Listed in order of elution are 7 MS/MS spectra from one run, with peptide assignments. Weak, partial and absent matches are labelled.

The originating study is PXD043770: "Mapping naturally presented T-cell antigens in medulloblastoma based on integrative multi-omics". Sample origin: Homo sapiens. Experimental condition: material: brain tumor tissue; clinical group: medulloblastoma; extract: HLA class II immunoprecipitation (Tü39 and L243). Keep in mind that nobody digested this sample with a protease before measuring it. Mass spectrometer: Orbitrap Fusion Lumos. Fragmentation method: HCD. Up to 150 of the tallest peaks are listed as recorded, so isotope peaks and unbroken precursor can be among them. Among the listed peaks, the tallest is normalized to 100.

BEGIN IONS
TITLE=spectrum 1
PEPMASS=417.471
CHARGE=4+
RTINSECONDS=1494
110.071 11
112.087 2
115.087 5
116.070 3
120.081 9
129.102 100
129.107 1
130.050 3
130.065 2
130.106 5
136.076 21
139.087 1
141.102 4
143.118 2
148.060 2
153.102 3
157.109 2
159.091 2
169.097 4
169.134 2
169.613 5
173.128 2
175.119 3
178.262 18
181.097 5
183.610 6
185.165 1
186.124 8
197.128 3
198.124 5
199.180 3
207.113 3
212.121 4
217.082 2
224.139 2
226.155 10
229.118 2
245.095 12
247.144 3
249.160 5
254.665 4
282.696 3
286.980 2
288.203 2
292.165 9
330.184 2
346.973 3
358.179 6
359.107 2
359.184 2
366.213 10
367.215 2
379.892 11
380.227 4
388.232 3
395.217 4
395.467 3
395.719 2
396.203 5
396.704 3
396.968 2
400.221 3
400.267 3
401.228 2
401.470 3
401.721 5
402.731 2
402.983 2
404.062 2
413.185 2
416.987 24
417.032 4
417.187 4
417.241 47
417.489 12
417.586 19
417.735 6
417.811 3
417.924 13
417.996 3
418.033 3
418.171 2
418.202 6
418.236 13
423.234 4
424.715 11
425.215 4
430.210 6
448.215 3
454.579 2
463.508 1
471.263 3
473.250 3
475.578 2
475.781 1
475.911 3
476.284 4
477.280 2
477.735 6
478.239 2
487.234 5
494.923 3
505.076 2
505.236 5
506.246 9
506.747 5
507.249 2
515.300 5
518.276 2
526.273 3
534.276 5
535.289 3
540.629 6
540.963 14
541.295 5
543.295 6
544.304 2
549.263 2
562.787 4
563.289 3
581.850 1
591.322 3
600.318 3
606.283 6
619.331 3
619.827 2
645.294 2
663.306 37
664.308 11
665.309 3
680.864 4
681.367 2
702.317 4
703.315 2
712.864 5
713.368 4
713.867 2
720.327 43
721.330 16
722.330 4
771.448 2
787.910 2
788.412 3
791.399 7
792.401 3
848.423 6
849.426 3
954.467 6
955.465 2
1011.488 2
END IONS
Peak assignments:
mz,ion
505.24,y5
606.28,y6
663.31,y7
720.33,y8
848.42,y9
424.72,y9++
1011.49,y10
506.25,y10++
562.79,y11++
619.33,y12++
186.12,b2
430.21,b4
543.30,b5
645.29,y7-H2O
702.32,y8-H2O
169.10,b2-NH3
366.21,b4-CH4SO
413.19,b4-NH3
526.27,b5-NH3
787.91,b15-NH3++
515.30,a5
401.47,p-CH4SO++++
358.18,int PM(ox)I
471.26,int PM(ox)II
112.09,imm R-NH3
136.08,imm Y
359.18,int PM(ox)I iso1
367.22,b4-CH4SO iso1
401.72,p-CH4SO++++ iso1
425.22,y9++ iso1
506.75,y10++ iso1
507.25,y10++ iso2
544.30,b5 iso1
563.29,y11++ iso1
619.83,y12++ iso1
664.31,y7 iso1
665.31,y7 iso2
703.32,y8-H2O iso1
721.33,y8 iso1
722.33,y8 iso2
788.41,b15-NH3++ iso1
849.43,y9 iso1
Proposed sequence: GKPM(ox)IIYKGGTSREGG - 0.80; or GGKPM(ox)IIYKGGTSREG - 0.05

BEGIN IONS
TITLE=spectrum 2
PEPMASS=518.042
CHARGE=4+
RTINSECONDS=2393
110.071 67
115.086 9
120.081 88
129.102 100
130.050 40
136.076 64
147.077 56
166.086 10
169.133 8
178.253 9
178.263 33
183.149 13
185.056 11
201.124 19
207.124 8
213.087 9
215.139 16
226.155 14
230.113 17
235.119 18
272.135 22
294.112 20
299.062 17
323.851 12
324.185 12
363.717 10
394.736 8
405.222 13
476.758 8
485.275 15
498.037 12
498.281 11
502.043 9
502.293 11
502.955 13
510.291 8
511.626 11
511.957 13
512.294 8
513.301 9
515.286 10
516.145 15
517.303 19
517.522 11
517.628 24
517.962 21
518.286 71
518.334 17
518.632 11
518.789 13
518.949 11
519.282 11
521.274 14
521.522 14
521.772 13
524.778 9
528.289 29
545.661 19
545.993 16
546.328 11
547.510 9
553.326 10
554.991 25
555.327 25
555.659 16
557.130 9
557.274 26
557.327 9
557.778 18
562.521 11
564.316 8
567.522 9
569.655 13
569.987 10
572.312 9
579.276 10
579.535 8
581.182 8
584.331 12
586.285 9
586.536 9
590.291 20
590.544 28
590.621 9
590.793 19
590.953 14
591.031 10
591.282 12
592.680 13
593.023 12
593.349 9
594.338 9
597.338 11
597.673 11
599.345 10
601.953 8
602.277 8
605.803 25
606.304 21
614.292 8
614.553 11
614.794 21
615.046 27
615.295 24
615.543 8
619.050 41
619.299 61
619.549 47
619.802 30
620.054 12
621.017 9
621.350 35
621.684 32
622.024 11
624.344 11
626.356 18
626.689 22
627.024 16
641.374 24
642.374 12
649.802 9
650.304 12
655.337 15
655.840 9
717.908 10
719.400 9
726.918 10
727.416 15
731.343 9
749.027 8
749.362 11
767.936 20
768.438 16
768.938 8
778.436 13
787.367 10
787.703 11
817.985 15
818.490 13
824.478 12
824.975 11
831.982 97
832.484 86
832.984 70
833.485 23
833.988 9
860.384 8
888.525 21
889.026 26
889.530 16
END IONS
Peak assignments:
mz,ion
147.08,y1
294.11,y2
226.16,b2
726.92,b13++
831.98,b15++
554.99,b15+++
888.53,b16++
592.68,b16+++
130.05,y1-NH3
230.11,y2-CH4SO
717.91,b13-H2O++
502.04,p-CH4SO++++
502.29,p-CH4SO++++ iso1
555.33,b15+++ iso1
555.66,b15+++ iso2
727.42,b13++ iso1
832.48,b15++ iso1
832.98,b15++ iso2
833.49,b15++ iso3
889.03,b16++ iso1
889.53,b16++ iso2
Proposed sequence: KPPKPVSKMRMATPLLM(ox)Q - 0.90
Mods: oxidation on M17
Order not shown by the fragments: K1-P2, P3-T13, P14-L15

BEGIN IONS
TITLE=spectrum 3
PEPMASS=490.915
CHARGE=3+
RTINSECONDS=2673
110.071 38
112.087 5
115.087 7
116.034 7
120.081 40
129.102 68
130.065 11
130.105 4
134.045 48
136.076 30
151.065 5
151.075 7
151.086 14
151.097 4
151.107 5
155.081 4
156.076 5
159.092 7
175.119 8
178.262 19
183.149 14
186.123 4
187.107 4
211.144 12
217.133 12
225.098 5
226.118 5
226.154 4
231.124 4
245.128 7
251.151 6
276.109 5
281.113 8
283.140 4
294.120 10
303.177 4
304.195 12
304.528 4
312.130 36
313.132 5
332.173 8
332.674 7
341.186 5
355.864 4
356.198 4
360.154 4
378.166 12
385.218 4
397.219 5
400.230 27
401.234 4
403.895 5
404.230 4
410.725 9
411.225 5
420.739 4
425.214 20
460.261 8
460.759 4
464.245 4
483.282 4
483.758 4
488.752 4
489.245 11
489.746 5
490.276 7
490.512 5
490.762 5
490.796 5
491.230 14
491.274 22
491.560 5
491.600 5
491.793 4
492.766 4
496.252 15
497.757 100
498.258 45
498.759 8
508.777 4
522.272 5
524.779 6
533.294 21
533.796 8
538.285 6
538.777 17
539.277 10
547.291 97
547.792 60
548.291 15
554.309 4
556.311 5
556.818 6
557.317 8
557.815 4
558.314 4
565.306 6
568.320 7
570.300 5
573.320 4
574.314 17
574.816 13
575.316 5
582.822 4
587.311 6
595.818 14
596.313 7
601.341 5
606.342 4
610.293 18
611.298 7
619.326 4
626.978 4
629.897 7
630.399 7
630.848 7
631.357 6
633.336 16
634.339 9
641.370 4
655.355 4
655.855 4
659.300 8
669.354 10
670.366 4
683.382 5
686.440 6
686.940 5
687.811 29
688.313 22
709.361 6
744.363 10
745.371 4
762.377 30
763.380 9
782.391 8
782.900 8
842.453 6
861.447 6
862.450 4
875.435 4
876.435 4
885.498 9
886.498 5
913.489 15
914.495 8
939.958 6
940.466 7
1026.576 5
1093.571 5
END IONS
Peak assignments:
mz,ion
134.05,y1
281.11,y2
378.17,y3
633.34,y5
762.38,y6
861.45,y7
312.13,b3
425.21,b4
496.25,b5
610.29,b6
709.36,b7
497.76,b9++
1093.57,b10
547.29,b10++
595.82,b11++
669.35,b12++
116.03,y1-H2O
360.15,y3-H2O
744.36,y6-H2O
294.12,b3-H2O
488.75,b9-H2O++
489.25,b9-NH3++
538.29,b10-H2O++
538.78,b10-NH3++
397.22,a4
217.13,int PF-CO
225.10,int SH
245.13,int PF
251.15,int HI
385.22,int VER
110.07,imm H
112.09,imm R-NH3
120.08,imm F
313.13,b3 iso1
489.75,b9-NH3++ iso1
498.26,b9++ iso1
498.76,b9++ iso2
539.28,b10-NH3++ iso1
547.79,b10++ iso1
548.29,b10++ iso2
611.30,b6 iso1
634.34,y5 iso1
745.37,y6-H2O iso1
763.38,y6 iso1
862.45,y7 iso1
Proposed sequence: SSHIANVERVPFD - 0.99
Mods: none
Order not shown by the fragments: S1-H3

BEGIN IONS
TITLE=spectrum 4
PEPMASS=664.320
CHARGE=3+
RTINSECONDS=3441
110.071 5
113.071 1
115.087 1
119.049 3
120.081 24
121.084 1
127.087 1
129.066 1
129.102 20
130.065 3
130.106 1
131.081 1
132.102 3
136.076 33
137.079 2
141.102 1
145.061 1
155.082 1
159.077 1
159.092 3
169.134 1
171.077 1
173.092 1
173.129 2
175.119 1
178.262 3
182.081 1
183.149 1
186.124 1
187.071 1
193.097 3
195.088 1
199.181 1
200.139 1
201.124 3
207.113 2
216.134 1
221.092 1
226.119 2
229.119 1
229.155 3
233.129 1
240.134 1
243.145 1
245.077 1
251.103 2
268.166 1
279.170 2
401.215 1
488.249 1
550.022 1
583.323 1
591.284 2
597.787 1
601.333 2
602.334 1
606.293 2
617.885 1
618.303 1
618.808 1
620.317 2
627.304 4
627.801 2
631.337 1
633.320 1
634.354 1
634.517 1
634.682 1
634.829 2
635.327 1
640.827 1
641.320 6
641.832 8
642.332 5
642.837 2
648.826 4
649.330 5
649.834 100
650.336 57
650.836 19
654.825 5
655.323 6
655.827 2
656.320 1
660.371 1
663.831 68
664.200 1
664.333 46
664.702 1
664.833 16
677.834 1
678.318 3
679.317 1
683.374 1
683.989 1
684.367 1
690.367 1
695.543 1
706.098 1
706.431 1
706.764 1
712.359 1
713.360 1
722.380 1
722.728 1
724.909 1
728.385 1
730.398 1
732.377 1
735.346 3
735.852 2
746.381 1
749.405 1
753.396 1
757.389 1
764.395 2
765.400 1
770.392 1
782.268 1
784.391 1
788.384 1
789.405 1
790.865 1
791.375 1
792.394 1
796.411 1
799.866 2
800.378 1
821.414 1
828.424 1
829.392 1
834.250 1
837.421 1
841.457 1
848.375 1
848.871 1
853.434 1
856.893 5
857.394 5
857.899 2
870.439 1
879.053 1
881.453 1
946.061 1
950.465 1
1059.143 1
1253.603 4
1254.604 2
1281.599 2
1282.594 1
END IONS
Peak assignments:
mz,ion
132.10,y1
279.17,y2
159.08,b2
401.22,b5
488.25,b6
601.33,b7
764.40,b8
821.41,b9
950.47,b10
677.83,b13++
735.35,b14++
799.87,b15++
856.89,b16++
583.32,b7-H2O
746.38,b8-H2O
790.87,b15-H2O++
848.38,b16-NH3++
131.08,a2
243.15,int GGK
120.08,imm F
136.08,imm Y
121.08,imm F iso1
137.08,imm Y iso1
602.33,b7 iso1
735.85,b14++ iso1
765.40,b8 iso1
848.87,b16-NH3++ iso1
857.39,b16++ iso1
857.90,b16++ iso2
Proposed sequence: GTGGKSIYGEKFEDENFI - 0.99
Mods: none
Order not shown by the fragments: G1-T2, G3-K5, K11-E13

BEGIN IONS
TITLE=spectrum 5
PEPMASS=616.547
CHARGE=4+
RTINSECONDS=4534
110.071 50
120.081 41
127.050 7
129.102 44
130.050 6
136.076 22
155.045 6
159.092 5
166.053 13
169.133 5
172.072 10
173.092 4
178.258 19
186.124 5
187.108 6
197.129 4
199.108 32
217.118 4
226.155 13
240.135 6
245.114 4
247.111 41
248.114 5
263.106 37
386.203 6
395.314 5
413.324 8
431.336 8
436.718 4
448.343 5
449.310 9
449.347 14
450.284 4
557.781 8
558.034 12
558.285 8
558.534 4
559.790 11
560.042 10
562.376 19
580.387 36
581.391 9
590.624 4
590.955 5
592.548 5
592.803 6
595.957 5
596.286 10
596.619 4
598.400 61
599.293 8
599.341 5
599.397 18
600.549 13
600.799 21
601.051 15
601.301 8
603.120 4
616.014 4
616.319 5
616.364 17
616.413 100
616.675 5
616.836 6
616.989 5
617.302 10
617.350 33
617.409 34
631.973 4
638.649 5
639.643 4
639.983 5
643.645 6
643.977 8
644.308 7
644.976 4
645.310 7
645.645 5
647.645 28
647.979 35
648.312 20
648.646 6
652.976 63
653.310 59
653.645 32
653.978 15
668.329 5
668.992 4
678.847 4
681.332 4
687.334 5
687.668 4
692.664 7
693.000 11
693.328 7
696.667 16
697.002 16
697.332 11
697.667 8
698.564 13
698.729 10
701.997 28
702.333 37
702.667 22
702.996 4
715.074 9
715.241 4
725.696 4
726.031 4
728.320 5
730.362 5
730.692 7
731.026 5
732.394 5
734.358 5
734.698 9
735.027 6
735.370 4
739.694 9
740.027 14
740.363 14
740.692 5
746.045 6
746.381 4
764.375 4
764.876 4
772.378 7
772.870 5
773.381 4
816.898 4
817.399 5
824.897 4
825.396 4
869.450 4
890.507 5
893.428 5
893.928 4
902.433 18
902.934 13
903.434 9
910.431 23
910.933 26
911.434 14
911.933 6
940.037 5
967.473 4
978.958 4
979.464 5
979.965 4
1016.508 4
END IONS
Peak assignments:
mz,ion
166.05,y1
263.11,y2
172.07,b2
728.32,b7
764.38,b14++
902.43,b16++
647.65,b17+++
696.67,b18+++
734.36,b19+++
199.11,y2-CH4SO
155.05,b2-NH3
893.43,b16-H2O++
600.55,p-CH4SO++++
110.07,imm H
120.08,imm F
600.80,p-CH4SO++++ iso1
601.05,p-CH4SO++++ iso2
601.30,p-CH4SO++++ iso3
647.98,b17+++ iso1
648.31,b17+++ iso2
648.65,b17+++ iso3
697.00,b18+++ iso1
697.33,b18+++ iso2
697.67,b18+++ iso3
734.70,b19+++ iso1
735.03,b19+++ iso2
764.88,b14++ iso1
893.93,b16-H2O++ iso1
902.93,b16++ iso1
903.43,b16++ iso2
Proposed sequence: GNPKSDEMNVKVLDFEHFLPM(ox) - 0.85
Mods: oxidation on M21
Order not shown by the fragments: G1-N2, P3-E7, M8-D14, F15-E16

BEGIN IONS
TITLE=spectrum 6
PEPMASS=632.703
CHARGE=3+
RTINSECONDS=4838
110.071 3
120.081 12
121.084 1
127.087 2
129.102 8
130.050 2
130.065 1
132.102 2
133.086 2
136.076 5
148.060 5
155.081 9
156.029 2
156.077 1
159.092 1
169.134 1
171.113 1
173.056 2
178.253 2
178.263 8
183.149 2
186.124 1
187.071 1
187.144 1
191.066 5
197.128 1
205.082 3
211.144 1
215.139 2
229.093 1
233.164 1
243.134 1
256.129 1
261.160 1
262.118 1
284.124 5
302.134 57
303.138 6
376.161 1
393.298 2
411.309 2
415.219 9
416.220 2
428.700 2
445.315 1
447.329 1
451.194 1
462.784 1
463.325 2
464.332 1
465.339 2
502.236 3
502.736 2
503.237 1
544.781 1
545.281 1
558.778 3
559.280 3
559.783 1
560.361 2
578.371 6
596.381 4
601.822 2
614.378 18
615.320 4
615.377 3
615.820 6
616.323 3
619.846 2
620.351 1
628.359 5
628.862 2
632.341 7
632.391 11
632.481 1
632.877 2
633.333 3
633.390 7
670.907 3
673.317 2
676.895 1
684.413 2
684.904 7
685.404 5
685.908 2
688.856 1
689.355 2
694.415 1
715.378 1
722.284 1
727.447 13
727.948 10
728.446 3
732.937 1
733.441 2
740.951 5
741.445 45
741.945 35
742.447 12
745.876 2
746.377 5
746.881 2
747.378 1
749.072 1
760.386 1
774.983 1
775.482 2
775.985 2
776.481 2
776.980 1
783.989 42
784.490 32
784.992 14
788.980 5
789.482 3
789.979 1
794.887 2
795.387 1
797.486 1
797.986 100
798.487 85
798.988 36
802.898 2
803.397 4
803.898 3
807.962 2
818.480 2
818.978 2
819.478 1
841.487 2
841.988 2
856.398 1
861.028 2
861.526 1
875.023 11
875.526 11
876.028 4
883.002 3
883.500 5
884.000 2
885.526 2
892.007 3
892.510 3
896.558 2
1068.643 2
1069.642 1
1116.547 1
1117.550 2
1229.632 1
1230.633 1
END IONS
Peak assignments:
mz,ion
148.06,y1
205.08,y2
302.13,y3
415.22,y4
797.49,y7
896.56,y8
1068.64,y10
841.49,y15++
892.01,y16++
215.14,b2
628.36,b11++
684.90,b12++
741.45,b13++
797.99,b14++
875.02,b16++
130.05,y1-H2O
187.07,y2-H2O
284.12,y3-H2O
883.00,y16-H2O++
883.50,y16-NH3++
197.13,b2-H2O
619.85,b11-NH3++
732.94,b13-NH3++
788.98,b14-H2O++
187.14,a2
127.09,int PG-CO
155.08,int PG
171.11,int AV
183.15,int LP-CO
211.14,int LP
243.13,int EI
303.14,y3 iso1
416.22,y4 iso1
620.35,b11-NH3++ iso1
628.86,b11++ iso1
685.40,b12++ iso1
685.91,b12++ iso2
733.44,b13-NH3++ iso1
741.95,b13++ iso1
742.45,b13++ iso2
789.48,b14-H2O++ iso1
789.98,b14-H2O++ iso2
798.49,b14++ iso1
798.99,b14++ iso2
841.99,y15++ iso1
875.53,b16++ iso1
876.03,b16++ iso2
884.00,y16-NH3++ iso1
892.51,y16++ iso1
1069.64,y10 iso1
Proposed sequence: ITSREIQTAVRLLLPGE - 0.99
Mods: none
Order not shown by the fragments: S3-Q7, T8-A9

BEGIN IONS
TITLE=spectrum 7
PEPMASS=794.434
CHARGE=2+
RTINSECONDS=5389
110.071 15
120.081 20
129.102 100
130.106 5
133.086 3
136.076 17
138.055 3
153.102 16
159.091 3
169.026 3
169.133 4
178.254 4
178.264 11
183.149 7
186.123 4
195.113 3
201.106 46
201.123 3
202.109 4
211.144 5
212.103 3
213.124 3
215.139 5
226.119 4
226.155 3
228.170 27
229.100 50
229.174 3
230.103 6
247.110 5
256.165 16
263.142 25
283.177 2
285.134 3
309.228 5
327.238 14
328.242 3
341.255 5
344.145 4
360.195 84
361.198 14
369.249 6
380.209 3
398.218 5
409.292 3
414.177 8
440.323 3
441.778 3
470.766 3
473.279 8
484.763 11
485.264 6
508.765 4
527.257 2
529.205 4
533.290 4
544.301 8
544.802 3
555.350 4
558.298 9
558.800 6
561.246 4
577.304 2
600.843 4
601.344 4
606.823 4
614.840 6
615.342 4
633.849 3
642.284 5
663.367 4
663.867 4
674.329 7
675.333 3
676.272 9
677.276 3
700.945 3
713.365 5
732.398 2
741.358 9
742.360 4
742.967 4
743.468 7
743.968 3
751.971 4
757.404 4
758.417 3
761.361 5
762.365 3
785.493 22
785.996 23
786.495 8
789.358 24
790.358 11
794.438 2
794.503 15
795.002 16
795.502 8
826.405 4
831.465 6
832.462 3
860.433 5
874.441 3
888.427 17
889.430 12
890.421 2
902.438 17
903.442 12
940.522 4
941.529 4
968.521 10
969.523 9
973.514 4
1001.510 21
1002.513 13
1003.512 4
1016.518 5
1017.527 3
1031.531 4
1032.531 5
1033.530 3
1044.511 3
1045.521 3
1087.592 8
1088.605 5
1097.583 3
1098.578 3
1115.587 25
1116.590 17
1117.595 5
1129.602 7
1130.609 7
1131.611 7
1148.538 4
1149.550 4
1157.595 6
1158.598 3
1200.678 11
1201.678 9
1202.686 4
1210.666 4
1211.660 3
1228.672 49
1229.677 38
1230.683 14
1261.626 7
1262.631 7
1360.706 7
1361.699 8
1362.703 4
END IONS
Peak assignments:
mz,ion
263.14,y2
360.20,y3
473.28,y4
757.40,y6
1148.54,y9
1261.63,y10
1360.71,y11
228.17,b2
327.24,b3
440.32,b4
555.35,b5
831.47,b7
968.52,b8
484.76,b8++
1115.59,b9
558.30,b9++
1228.67,b10
614.84,b10++
663.37,b11++
211.14,b2-NH3
309.23,b3-H2O
1097.58,b9-H2O
1210.67,b10-H2O
940.52,a8
1087.59,a9
1200.68,a10
794.44,p++
341.26,int KVL
398.22,int HFL
414.18,int FEH
527.26,int EHFL
529.21,int DFEH
561.25,int FEHF
110.07,imm H
120.08,imm F
229.17,b2 iso1
328.24,b3 iso1
361.20,y3 iso1
485.26,b8++ iso1
558.80,b9++ iso1
615.34,b10++ iso1
663.87,b11++ iso1
832.46,b7 iso1
941.53,a8 iso1
969.52,b8 iso1
1088.61,a9 iso1
1098.58,b9-H2O iso1
1116.59,b9 iso1
1117.60,b9 iso2
1149.55,y9 iso1
1201.68,a10 iso1
1202.69,a10 iso2
1211.66,b10-H2O iso1
1229.68,b10 iso1
1230.68,b10 iso2
1262.63,y10 iso1
1361.70,y11 iso1
1362.70,y11 iso2
Proposed sequence: VKVLDFEHFLPML - 0.99
Mods: none
Order not shown by the fragments: V1-K2, F6-E7, M12-L13